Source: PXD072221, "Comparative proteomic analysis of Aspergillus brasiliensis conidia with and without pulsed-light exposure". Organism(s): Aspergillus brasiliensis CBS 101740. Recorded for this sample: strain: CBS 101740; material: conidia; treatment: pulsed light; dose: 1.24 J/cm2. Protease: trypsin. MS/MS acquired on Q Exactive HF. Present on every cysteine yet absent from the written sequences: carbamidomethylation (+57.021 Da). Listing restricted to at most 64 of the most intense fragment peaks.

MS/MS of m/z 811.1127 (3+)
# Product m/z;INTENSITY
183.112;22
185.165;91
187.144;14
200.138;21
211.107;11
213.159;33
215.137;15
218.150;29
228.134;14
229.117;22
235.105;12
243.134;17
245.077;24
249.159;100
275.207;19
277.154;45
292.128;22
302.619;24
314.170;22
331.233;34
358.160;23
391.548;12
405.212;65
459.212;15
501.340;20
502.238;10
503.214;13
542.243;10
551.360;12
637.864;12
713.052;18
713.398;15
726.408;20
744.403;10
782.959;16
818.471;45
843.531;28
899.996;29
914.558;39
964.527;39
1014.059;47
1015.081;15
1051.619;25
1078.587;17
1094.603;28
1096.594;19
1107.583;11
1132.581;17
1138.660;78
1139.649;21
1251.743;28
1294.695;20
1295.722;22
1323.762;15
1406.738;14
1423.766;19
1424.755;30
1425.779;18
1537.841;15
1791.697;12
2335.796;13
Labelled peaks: 218.150 = y(2); 331.233 = y(3); 501.340 = y(5); 843.531 = y(9); 914.558 = y(10); 1051.619 = y(11); 1138.660 = y(12); 1251.743 = y(13); 726.408 = y(15)^2; 782.959 = y(16)^2; 818.471 = y(17)^2; 899.996 = y(18)^2; 964.527 = y(19)^2; 1014.059 = y(20)^2; 277.154 = b(2); 405.212 = b(3); 1107.583 = b(21)^2; 200.138 = y(2)-18; 249.159 = a(2); 211.107 = internal VE-18; 215.137 = internal LE-28; 228.134 = internal QV; 229.117 = internal VE; 235.105 = internal YA; 243.134 = internal LE; 292.128 = internal YQ; 314.170 = internal ALE
Candidates:
#1 LYQVEYALEAISHAGTALGILAK (99%)
Molecular formula: C112H179N27O33 | Theoretical neutral mass: 2430.3159 Da | Error: +0.2 ppm | Bonds covered: 15 of 22 | Species: Aspergillus brasiliensis | Neutral mass: 2430.316 Da